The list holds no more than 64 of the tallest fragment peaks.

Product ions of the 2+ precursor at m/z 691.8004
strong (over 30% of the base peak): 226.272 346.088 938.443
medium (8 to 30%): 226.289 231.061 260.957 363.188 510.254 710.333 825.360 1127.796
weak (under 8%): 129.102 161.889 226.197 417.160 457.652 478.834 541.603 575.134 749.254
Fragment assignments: 363.19 = y(3), 510.25 = y(4), 710.33 = y(6), 825.36 = y(7), 938.44 = y(8), 231.06 = b(2), 346.09 = b(3), 129.10 = y(1)-H2O
Best candidate: DDDVIDAEFTDK
Est. probability: 0.99
PTMs: none
Formula: C58H87N13O26
Calculated monoisotopic mass: 1381.5885 Da
Error: -1.6 ppm
Matched intensity: 43%
Cleavages seen: 7 of 11
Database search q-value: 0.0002
Order not fixed by the main ion series: A7-E8, T10-K12

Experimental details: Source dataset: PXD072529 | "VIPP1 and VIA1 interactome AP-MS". The study's record names Synechocystis sp. PCC 6803 and Chlamydomonas reinhardtii. Sample details: extract: co-immunoprecipitation eluate, in-gel trypsin digest. Enzyme used for proteolysis: trypsin. These are HCD spectra.